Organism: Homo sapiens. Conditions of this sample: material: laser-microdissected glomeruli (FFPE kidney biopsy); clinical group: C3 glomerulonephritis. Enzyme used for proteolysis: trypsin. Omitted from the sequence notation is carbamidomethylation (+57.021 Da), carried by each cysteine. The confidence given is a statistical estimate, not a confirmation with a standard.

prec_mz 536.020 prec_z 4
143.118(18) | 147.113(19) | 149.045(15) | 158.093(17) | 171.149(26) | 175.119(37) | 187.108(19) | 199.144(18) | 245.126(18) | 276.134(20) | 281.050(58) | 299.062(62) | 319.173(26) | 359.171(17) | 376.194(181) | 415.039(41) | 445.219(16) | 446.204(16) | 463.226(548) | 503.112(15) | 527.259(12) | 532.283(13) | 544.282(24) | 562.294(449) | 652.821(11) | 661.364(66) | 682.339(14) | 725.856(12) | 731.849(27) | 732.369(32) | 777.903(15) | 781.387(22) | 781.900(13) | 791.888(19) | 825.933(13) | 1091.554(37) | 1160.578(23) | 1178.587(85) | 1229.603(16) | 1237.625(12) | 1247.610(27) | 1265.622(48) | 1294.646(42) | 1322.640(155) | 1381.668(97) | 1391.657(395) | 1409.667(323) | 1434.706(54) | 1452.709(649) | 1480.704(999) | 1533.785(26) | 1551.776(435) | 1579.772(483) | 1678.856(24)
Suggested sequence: GR(+14.02)GGGGGGFR(+14.02)GFSSGSAVVSGGSR (70%)
Fragment matches:
y1-NH3: 158.093
int. VV-CO: 171.149
y1: 175.119
int. VS: 187.108
int. VV: 199.144
y2-NH3: 245.126
y3: 319.173
b9 2+: 359.171
y4: 376.194
y5-H2O: 445.219
y5-NH3: 446.204
y5: 463.226
b18 3+: 527.259
y6-H2O: 544.282
y6: 562.294
b15-H2O 2+: 652.821
y7: 661.364
b17-H2O 2+: 731.849
b18-H2O 2+: 781.387
b12: 1091.554
b13-H2O: 1160.578
b13: 1178.587
a14: 1237.625
b14-H2O: 1247.610
b14: 1265.622
a15: 1294.646
b15: 1322.640
a16: 1381.668
b16-H2O: 1391.657
b16: 1409.667
a17: 1452.709
b17: 1480.704
a18: 1551.776
b18: 1579.772
b19: 1678.856